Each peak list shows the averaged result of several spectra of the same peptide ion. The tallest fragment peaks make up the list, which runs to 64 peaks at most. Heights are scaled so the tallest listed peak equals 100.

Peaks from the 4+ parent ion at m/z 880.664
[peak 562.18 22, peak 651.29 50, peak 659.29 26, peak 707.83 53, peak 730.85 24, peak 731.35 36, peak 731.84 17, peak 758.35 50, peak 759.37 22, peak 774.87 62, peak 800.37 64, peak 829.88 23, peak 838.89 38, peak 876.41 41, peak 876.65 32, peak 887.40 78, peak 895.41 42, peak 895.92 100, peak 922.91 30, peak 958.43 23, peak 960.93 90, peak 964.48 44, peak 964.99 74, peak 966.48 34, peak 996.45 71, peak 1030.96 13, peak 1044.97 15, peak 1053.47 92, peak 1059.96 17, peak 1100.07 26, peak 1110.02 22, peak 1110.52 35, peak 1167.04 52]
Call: LSGGQSEVEATQNLNAMNQSPNPWHVSFSYAR - 0.90
PTMs: none; Calculated monoisotopic mass: 3518.6273 Da; Explained intensity: 55%; Stretches of unproven order: L1-E7, T11-Q12, N18-S20, P21-R32
Fragment matches: 730.85 y12²⁺, 895.41 y15²⁺, 960.93 y16²⁺, 996.45 y17²⁺, 1053.47 y18²⁺, 1110.02 y19²⁺, 1167.04 y20²⁺, 659.29 b7, 758.35 b8, 887.40 b9, 958.43 b10, 829.88 y14-NH3²⁺, 1044.97 y18-NH3²⁺, 876.41 p-NH3⁴⁺, 731.35 internal PNPWHV, 759.37 b8 isotope, 876.65 p-NH3⁴⁺ isotope, 1110.52 y19²⁺ isotope

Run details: The sample was taken from Zea mays. Spectra were acquired by CID fragmentation.